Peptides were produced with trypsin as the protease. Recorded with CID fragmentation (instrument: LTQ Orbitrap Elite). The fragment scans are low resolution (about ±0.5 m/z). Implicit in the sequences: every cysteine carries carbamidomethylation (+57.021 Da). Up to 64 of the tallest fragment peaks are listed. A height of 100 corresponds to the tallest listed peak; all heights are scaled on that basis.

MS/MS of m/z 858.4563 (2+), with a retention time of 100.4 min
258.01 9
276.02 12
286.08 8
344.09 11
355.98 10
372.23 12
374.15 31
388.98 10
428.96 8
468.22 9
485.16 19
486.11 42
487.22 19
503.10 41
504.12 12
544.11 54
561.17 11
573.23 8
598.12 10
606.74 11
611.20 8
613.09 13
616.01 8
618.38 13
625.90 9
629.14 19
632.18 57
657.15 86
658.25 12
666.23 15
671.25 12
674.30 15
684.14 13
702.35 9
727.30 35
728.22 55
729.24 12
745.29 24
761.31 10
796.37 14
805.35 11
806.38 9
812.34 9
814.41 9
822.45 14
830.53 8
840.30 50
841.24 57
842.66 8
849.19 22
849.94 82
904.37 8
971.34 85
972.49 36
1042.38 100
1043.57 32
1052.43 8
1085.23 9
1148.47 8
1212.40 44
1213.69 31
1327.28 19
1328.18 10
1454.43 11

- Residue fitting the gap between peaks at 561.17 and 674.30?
  The residue mass of leucine or isoleucine (L/I) is 113.08, which matches the gap of 113.13.

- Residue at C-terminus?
  Arginine (R)

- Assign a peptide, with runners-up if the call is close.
  QFIDGLALPEEEKAR [secure]

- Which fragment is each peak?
  b2-H2O = 258.01, b2 = 276.02, y3 = 374.15, b3 = 388.98, y4-H2O = 485.16, b4-H2O or y8++ = 486.11, y4 = 503.10, b4 = 504.12, b5-NH3 = 544.11, b5 = 561.17, y11++ = 606.74, y5 = 632.18, b6-NH3 = 657.15, b6-NH3 isotope = 658.25, b6 = 674.30, b7-NH3 = 728.22, b7-NH3 isotope = 729.24, b7 = 745.29, y6 = 761.31, b8-H2O = 840.30, y7-NH3 or b8-NH3 = 841.24, precursor-H2O++ = 849.19, y8 = 971.34, y8 isotope = 972.49, y9 = 1042.38, y9 isotope = 1043.57, y11 = 1212.40

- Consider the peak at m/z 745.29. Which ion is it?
  mz=745.29; ion=b7; description=the first 7 residues (QFIDGLA), charge 1+

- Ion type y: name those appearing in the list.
  y3, y4, y5, y6, y8, y9 and y11.